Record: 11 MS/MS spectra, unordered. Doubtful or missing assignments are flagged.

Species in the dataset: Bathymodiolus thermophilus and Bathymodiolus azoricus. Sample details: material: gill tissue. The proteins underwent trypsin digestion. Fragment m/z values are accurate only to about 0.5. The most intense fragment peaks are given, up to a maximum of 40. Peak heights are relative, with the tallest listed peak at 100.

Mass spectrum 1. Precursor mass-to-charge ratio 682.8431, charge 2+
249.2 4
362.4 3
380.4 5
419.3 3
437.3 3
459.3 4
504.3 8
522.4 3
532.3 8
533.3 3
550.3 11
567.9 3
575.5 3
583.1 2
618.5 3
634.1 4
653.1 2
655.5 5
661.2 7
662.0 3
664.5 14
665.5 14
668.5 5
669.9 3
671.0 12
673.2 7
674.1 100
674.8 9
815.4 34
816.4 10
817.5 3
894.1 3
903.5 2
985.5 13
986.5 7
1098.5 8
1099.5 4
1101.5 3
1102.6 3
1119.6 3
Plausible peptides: {"EHLGLPNQDDVK": "very high"}
Modifications: none
Backbone bonds with an ion: 6 of 11
Fragment matches: [(815.4, "y(7)"), (985.5, "y(9)"), (1098.5, "y(10)"), (618.5, "y(11)++"), (437.3, "b(4)"), (550.3, "b(5)"), (1119.6, "b(10)"), (459.3, "y(4)-NH3"), (249.2, "b(2)-H2O"), (419.3, "b(4)-H2O"), (532.3, "b(5)-H2O"), (1101.5, "b(10)-H2O"), (1102.6, "b(10)-NH3"), (522.4, "a(5)"), (674.1, "precursor-H2O++"), (816.4, "y(7) isotope"), (1099.5, "y(10) isotope")]

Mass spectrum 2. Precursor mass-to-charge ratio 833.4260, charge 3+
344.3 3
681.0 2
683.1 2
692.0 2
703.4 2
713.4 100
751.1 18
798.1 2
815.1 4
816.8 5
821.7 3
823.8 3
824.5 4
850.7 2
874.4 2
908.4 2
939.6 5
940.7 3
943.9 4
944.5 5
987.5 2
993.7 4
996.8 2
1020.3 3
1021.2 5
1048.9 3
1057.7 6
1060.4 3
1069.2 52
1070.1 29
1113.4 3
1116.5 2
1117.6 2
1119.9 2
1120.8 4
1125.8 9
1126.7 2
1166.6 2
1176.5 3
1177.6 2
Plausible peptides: {"FTIPPQDDRNVVNQWAELDIK": "very high"}
Modifications: none
Backbone bonds with an ion: 5 of 20
Fragment matches: [(874.4, "y(7)"), (1116.5, "y(9)"), (850.7, "y(14)++"), (1069.2, "y(18)++"), (713.4, "y(18)+++"), (1125.8, "y(19)++"), (751.1, "y(19)+++"), (1166.6, "b(10)-H2O"), (1117.6, "y(9) isotope")]

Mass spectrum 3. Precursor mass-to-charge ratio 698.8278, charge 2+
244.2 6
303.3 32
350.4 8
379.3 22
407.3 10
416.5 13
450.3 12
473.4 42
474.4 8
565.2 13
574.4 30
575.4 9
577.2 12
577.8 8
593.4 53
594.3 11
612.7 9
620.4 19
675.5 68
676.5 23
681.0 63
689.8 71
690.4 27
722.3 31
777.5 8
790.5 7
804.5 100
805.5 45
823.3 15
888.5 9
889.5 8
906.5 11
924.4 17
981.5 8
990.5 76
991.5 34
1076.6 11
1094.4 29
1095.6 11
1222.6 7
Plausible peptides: {"AGDYWETTGLGAR": "very high"}
Modifications: none
Backbone bonds with an ion: 9 of 12
Fragment matches: [(303.3, "y(3)"), (416.5, "y(4)"), (473.4, "y(5)"), (574.4, "y(6)"), (675.5, "y(7)"), (804.5, "y(8)"), (990.5, "y(9)"), (244.2, "b(3)"), (407.3, "b(4)"), (593.4, "b(5)"), (722.3, "b(6)"), (823.3, "b(7)"), (924.4, "b(8)"), (981.5, "b(9)"), (1094.4, "b(10)"), (1222.6, "b(12)"), (906.5, "b(8)-H2O"), (1076.6, "b(10)-H2O"), (379.3, "a(4)"), (689.8, "precursor-H2O++"), (474.4, "y(5) isotope"), (594.3, "b(5) isotope"), (676.5, "y(7) isotope"), (805.5, "y(8) isotope"), (991.5, "y(9) isotope"), (1095.6, "b(10) isotope")]

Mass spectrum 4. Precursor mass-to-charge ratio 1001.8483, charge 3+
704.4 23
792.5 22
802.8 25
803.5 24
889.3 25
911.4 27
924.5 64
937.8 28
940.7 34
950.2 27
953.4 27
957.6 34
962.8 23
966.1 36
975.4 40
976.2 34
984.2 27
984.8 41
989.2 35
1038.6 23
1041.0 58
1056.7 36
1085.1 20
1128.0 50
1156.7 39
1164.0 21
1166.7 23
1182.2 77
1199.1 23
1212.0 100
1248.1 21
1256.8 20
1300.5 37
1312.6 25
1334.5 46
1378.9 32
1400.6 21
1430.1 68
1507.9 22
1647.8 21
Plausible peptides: {"NVVNNTPFAVDLDPATGIQISSSVASSATK": "low"}
Fragment matches: [(924.5, "y(10)"), (1507.9, "y(16)"), (802.8, "y(17)++"), (957.6, "b(9)"), (1056.7, "b(10)"), (984.2, "b(19)++"), (1041.0, "b(20)++"), (1128.0, "b(22)++"), (1378.9, "b(28)++"), (1038.6, "b(10)-H2O"), (911.4, "b(18)-H2O++"), (975.4, "b(19)-H2O++"), (1212.0, "b(24)-H2O++"), (1334.5, "b(27)-H2O++")]

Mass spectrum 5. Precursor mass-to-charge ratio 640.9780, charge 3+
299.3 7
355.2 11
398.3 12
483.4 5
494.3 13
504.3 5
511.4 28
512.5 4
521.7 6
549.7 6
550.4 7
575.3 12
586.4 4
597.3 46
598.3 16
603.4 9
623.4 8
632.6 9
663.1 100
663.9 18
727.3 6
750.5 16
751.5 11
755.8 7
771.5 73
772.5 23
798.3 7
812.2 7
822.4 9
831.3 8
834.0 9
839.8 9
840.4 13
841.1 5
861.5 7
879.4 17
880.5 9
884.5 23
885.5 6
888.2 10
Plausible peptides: {"IEPQEPGAGYEFVDEIK": "very high"}
Modifications: none
Backbone bonds with an ion: 8 of 16
Fragment matches: [(504.3, "y(4)"), (603.4, "y(5)"), (750.5, "y(6)"), (550.4, "y(9)++"), (663.1, "y(12)++"), (727.3, "y(13)++"), (840.4, "y(15)++"), (597.3, "b(5)"), (822.4, "b(8)"), (888.2, "b(16)++"), (879.4, "b(9) or y(7)"), (598.3, "b(5) isotope")]

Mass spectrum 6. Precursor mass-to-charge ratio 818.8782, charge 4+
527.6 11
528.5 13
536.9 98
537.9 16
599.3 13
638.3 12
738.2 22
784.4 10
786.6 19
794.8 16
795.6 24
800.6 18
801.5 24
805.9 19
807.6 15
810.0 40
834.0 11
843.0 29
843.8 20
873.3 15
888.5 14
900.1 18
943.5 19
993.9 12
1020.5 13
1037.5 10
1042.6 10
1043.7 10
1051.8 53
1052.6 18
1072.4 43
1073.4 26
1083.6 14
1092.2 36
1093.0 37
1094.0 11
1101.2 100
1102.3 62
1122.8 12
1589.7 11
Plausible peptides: {"ADFLAGLNQADKETNPGEDDVPSSYSEQFK": "high"}
Modifications: none
Backbone bonds with an ion: 8 of 29
Fragment matches: [(638.3, "y(5)"), (801.5, "y(6)"), (888.5, "y(7)"), (1072.4, "y(9)"), (536.9, "y(9)++"), (843.0, "y(15)++"), (900.1, "y(16)++"), (738.2, "b(14)++"), (993.9, "b(19)++"), (1051.8, "b(20)++"), (1101.2, "b(21)++"), (834.0, "y(15)-H2O++"), (1042.6, "b(20)-H2O++"), (1092.2, "b(21)-H2O++"), (784.4, "b(8)-H2O or y(6)-NH3"), (794.8, "b(15)++ or y(14)++"), (1073.4, "y(9) isotope")]

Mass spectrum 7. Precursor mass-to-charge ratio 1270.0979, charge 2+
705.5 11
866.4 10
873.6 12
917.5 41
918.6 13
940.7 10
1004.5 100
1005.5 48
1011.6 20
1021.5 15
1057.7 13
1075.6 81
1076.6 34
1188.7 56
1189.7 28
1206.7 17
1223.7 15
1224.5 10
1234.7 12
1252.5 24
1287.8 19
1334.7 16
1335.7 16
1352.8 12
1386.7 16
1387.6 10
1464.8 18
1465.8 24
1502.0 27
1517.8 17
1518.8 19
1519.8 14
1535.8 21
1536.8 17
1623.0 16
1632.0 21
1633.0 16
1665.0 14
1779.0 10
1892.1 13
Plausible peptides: {"TMQDGDLNYDVVIASPDAM(ox)GVVGR": "high"}
Modifications: oxidation on M19
Backbone bonds with an ion: 11 of 23
Fragment matches: [(705.5, "y(7)"), (917.5, "y(9)"), (1004.5, "y(10)"), (1075.6, "y(11)"), (1188.7, "y(12)"), (1287.8, "y(13)"), (1386.7, "y(14)"), (1502.0, "y(15)"), (1665.0, "y(16)"), (1779.0, "y(17)"), (1892.1, "y(18)"), (1252.5, "b(11)"), (1464.8, "b(13)"), (1535.8, "b(14)"), (1623.0, "b(15)"), (1057.7, "y(11)-H2O"), (1021.5, "b(9)-NH3"), (1234.7, "b(11)-H2O"), (1334.7, "b(12)-NH3"), (1517.8, "b(14)-H2O"), (1518.8, "b(14)-NH3"), (918.6, "y(9) isotope"), (1005.5, "y(10) isotope"), (1076.6, "y(11) isotope"), (1189.7, "y(12) isotope"), (1335.7, "b(12)-NH3 isotope"), (1387.6, "y(14) isotope"), (1519.8, "b(14)-NH3 isotope"), (1536.8, "b(14) isotope")]

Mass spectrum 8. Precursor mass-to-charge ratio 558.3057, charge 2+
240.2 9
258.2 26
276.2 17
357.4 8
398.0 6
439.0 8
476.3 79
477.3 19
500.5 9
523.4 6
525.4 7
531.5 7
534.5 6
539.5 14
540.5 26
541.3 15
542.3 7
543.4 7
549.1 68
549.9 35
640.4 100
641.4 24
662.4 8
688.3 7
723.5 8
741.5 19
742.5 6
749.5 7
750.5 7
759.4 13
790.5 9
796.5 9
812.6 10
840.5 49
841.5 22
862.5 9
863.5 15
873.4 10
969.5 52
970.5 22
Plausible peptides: {"SLRAPDTVEK": "very high"}
Modifications: none
Backbone bonds with an ion: 7 of 9
Fragment matches: [(276.2, "y(2)"), (476.3, "y(4)"), (688.3, "y(6)"), (759.4, "y(7)"), (357.4, "b(3)"), (525.4, "b(5)"), (640.4, "b(6)"), (741.5, "b(7)"), (840.5, "b(8)"), (969.5, "b(9)"), (258.2, "y(2)-H2O"), (723.5, "b(7)-H2O"), (549.1, "precursor-H2O++"), (477.3, "y(4) isotope"), (641.4, "b(6) isotope"), (742.5, "b(7) isotope"), (841.5, "b(8) isotope"), (970.5, "b(9) isotope")]

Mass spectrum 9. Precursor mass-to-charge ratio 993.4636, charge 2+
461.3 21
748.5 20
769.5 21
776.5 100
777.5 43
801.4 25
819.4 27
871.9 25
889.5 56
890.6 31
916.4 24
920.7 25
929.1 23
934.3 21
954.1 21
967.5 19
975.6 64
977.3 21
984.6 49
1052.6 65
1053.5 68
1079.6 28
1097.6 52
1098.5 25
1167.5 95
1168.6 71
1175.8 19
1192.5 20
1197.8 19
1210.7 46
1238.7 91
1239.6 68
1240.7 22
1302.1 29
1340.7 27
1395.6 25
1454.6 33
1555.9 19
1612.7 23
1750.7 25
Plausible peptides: {"LTDTTDTADYIDEASGVAK": "very high"}
Modifications: none
Backbone bonds with an ion: 8 of 18
Fragment matches: [(461.3, "y(5)"), (776.5, "y(8)"), (889.5, "y(9)"), (1052.6, "y(10)"), (1167.5, "y(11)"), (1238.7, "y(12)"), (1555.9, "y(15)"), (748.5, "b(7)"), (819.4, "b(8)"), (934.3, "b(9)"), (1097.6, "b(10)"), (1210.7, "b(11)"), (1612.7, "b(15)"), (769.5, "y(15)-H2O++"), (801.4, "b(8)-H2O"), (916.4, "b(9)-H2O"), (1079.6, "b(10)-H2O"), (1192.5, "b(11)-H2O"), (1750.7, "b(17)-H2O"), (1454.6, "y(14) or b(13)"), (984.6, "precursor-H2O++"), (777.5, "y(8) isotope"), (890.6, "y(9) isotope"), (1098.5, "b(10) isotope"), (1168.6, "y(11) isotope"), (1239.6, "y(12) isotope")]

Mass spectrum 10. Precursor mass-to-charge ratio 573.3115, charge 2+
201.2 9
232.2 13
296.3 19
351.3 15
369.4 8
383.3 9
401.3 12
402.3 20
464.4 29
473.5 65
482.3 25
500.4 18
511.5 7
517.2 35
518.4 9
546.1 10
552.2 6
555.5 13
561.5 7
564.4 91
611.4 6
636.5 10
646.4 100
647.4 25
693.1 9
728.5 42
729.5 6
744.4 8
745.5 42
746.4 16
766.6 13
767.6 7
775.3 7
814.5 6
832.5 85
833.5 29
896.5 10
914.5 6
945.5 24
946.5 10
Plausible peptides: {"LSISVEDGIGR": "very high"}
Modifications: none
Backbone bonds with an ion: 7 of 10
Fragment matches: [(232.2, "y(2)"), (402.3, "y(4)"), (517.2, "y(5)"), (646.4, "y(6)"), (745.5, "y(7)"), (832.5, "y(8)"), (945.5, "y(9)"), (473.5, "y(9)++"), (201.2, "b(2)"), (401.3, "b(4)"), (500.4, "b(5)"), (744.4, "b(7)"), (914.5, "b(9)"), (814.5, "y(8)-H2O"), (464.4, "y(9)-H2O++"), (296.3, "b(3)-H2O"), (383.3, "b(4)-H2O"), (482.3, "b(5)-H2O"), (611.4, "b(6)-H2O"), (896.5, "b(9)-H2O"), (564.4, "precursor-H2O++"), (518.4, "y(5) isotope"), (647.4, "y(6) isotope"), (746.4, "y(7) isotope"), (833.5, "y(8) isotope"), (946.5, "y(9) isotope")]

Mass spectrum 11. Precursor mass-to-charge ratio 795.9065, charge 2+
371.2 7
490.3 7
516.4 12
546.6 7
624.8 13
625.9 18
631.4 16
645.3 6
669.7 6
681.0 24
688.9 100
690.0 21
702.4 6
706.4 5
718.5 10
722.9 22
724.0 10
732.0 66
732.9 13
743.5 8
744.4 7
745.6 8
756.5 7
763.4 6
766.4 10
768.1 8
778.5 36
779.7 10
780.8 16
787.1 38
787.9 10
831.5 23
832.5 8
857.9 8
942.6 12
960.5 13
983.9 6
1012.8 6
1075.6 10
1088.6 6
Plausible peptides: {"VDSSNKELSDNVRK": "very high"}
Modifications: none
Backbone bonds with an ion: 6 of 13
Fragment matches: [(516.4, "y(4)"), (718.5, "y(6)"), (831.5, "y(7)"), (1088.6, "y(9)"), (688.9, "y(12)++"), (1075.6, "b(10)"), (722.9, "b(13)++"), (371.2, "b(4)-H2O"), (743.5, "b(7)-NH3"), (631.4, "b(6) or y(5)"), (942.6, "b(9)-H2O or y(8)-H2O"), (960.5, "b(9) or y(8)"), (787.1, "precursor-H2O++"), (832.5, "y(7) isotope")]